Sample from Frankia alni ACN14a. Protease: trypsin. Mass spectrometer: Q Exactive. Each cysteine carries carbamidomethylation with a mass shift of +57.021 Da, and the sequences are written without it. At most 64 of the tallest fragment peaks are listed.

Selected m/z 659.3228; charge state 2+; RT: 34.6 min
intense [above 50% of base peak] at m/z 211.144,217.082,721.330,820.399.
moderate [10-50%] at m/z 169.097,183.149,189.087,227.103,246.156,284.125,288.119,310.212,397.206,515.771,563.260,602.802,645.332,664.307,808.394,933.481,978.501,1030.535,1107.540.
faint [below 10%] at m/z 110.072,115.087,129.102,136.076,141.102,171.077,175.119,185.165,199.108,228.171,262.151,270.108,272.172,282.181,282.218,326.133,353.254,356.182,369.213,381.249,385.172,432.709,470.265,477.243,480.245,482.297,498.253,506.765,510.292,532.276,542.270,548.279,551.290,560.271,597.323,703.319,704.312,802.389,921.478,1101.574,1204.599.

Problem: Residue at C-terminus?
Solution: That is arginine (R).

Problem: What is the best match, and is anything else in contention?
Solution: SEAPLVGTGMEAR
Confidence in the match: probable, 90%

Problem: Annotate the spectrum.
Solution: y1 175.119, y2 246.156, y5 563.260, y6 664.307, y7 721.330, y8 820.399, y9 933.481, y10 1030.535, y10++ 515.771, y11 1101.574, y11++ 551.290, b2 217.082, b3 288.119, b4 385.172, b5 498.253, b6 597.323, y7-H2O 703.319, y8-H2O 802.389, y10-H2O++ 506.765, b3-H2O 270.108, b5-H2O 480.245, a2 189.087, a5 470.265, int. AP-CO 141.102, int. AP 169.097, int. APL 282.181, int. PLV 310.212, int. APLV 381.249
Likely interfering peptide: IPEGIYPAGSSAR, 2+, precursor 659.34. Ions: b2 211.144, b4 397.206, y5 477.243, b5 510.292, y6 548.279, y7 645.332, y8 808.394, y9 921.478, y10 978.501, y11 1107.540, y12 1204.599